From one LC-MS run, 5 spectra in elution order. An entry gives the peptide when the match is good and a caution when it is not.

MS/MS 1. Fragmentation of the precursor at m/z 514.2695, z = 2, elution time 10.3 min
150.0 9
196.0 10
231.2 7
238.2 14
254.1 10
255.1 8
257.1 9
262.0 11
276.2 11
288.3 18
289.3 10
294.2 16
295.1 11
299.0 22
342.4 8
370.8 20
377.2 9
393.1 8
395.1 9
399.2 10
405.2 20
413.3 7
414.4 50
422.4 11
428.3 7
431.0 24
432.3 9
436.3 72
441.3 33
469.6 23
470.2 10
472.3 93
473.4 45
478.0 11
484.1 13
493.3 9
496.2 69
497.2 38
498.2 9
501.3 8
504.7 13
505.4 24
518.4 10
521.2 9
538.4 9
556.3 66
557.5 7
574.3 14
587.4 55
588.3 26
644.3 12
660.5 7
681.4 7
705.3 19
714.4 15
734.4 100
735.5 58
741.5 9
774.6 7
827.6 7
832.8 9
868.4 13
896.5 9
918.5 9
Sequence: VGHFDPVTR - medium, 80% / another sequence or form - very low, 20%
Peak identities: 734.4 = y6, 472.3 = y4, 436.3 = y7(2+), 556.3 = b5, 735.5 = y6 iso1, 587.4 = y5, 441.3 = b4, 588.3 = y5 iso1, 505.4 = p-H2O(2+), 294.2 = b3, 276.2 = y2 or b3-H2O, 413.3 = a4

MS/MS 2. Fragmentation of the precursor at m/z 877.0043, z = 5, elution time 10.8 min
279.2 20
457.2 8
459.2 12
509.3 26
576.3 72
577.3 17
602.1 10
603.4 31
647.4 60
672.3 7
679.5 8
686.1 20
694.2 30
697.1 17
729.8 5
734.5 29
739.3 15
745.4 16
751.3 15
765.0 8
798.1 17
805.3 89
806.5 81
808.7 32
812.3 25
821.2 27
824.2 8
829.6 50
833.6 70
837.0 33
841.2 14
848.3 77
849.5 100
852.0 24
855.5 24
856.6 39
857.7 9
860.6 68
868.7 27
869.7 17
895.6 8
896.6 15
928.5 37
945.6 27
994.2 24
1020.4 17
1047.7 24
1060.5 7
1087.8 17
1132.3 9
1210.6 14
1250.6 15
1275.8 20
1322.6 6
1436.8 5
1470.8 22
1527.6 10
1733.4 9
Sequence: unidentified

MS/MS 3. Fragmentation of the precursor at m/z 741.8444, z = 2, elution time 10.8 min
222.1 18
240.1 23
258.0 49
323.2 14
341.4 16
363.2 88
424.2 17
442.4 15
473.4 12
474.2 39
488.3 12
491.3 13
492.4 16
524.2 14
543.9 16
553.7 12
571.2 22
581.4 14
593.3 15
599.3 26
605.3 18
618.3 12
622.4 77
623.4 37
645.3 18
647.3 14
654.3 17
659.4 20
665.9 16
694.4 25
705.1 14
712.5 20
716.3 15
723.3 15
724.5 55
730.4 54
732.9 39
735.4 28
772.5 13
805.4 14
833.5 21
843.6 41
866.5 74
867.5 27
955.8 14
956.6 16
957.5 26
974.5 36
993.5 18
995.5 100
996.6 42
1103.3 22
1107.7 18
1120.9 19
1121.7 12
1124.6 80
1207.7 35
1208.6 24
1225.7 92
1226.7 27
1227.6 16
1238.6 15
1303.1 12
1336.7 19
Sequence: EKTEEMLMQSEK - high, 99%
Precursor mass error: +0.0 ppm | Backbone bonds with an ion: 10 of 11 | Protein: Caprin family member 2 (Caprin2, A0ABK0M449) | Location: 334-345 | Stretches of unproven order: E1-K2
Peak identities: 995.5 = y8, 1225.7 = y10, 363.2 = y3, 1124.6 = y9, 622.4 = y5, 866.5 = y7, 730.4 = b6-H2O, 996.6 = y8 iso1, 732.9 = p-H2O(2+), 623.4 = y5 iso1, 974.5 = b8-H2O, 1207.7 = b10, 735.4 = y6, 1226.7 = y10 iso1, 867.5 = y7 iso1, 599.3 = b5-H2O, 833.5 = a7, 1336.7 = b11, 605.3 = y5-NH3, 491.3 = y4, 488.3 = b4

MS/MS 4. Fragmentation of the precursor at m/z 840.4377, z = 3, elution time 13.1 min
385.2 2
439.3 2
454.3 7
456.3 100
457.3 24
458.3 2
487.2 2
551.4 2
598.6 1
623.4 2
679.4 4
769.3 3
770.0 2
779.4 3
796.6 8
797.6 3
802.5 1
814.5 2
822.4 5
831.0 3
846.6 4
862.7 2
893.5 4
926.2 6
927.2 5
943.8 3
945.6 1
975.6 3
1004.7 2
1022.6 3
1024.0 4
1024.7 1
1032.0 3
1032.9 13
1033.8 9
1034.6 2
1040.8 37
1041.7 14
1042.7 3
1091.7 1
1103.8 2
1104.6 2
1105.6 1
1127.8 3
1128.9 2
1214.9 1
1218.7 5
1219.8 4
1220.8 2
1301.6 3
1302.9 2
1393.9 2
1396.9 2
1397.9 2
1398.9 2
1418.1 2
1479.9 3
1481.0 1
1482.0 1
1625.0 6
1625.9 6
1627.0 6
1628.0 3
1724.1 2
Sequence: DVPKPMPQPIDSSSPFPKDPALR - high, 99%
Precursor mass error: +0.9 ppm | Backbone bonds with an ion: 9 of 22 | Protein: Caprin family member 2 (Caprin2, A0ABK0M449) | Location: 592-614 | Stretches of unproven order: D1-V2, P3-Q8, P9-I10, P17-D19, P20-R23
Peak identities: 456.3 = y4, 1040.8 = y19(2+) or y9, 457.3 = y4 iso1, 1032.9 = b19(2+), 796.6 = y7, 1218.7 = b11, 893.5 = b8, 1219.8 = b11 iso1, 797.6 = y7 iso1, 1022.6 = y9-H2O, 769.3 = y21(3+), 1301.6 = y12, 943.8 = y8, 779.4 = y7-NH3, 1127.8 = y10, 1479.9 = b14, 1103.8 = b10, 1128.9 = y10 iso1, 1481.0 = b14 iso1

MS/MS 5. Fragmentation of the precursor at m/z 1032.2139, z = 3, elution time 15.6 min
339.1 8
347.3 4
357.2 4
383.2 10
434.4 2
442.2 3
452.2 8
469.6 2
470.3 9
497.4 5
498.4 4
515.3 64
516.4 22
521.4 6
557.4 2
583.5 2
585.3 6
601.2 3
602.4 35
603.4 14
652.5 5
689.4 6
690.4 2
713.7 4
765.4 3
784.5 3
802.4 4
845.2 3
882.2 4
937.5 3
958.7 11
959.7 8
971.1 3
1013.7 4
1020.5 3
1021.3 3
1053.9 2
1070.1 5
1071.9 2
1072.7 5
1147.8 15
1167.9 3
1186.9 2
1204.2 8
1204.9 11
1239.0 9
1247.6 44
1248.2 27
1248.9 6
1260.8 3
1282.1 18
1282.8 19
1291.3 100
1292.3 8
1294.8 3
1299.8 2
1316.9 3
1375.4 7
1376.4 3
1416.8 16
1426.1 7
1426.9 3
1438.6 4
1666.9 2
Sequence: none found

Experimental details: Material from Rattus norvegicus was analysed. Sample conditions: strain: CHO; material: cells; genotype: stable expression of RNG140-GFP; treatment: anti-GFP immunoprecipitation; extract: immunoprecipitate, in-gel trypsin digest. Digestion: trypsin. Run on LTQ Orbitrap Elite. Low-resolution MS/MS; allow 0.5 m/z on fragment masses.